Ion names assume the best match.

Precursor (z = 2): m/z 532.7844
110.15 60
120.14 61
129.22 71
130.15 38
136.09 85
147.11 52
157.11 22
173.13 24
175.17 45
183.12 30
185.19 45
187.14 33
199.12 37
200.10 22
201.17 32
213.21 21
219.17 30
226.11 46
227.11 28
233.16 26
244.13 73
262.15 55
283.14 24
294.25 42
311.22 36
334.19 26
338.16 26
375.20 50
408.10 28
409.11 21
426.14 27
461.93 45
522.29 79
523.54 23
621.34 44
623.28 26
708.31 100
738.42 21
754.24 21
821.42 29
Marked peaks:
147.11: y1
262.15: y2
375.20: y3
522.29: y4
621.34: y5
311.22: y5++
708.31: y6
821.42: y7
244.13: b2
226.11: b2-H2O
426.14: b4-H2O
120.14: imm(F)
Best candidate: ENISVFLDK [0.99]
Mods: none; Molecular formula: C48H77N11O16; Theoretical neutral mass: 1063.5550 Da; Mass error: -0.7 ppm; Protein: Uncharacterized protein (SPN3US_0134, G5DEM7); Protein's organism: Salmonella phage; Stretches of unproven order: E1-N2

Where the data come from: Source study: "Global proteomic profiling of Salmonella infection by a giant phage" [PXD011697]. The origin of the sample is Salmonella phage SPN3US. The sample: material: cells; medium: M9CA medium with glucose. Digestion protease: trypsin. The mass spectrometer used for acquisition was Orbitrap Fusion Lumos. Fragments were measured at unit resolution, so match them within 0.5 m/z.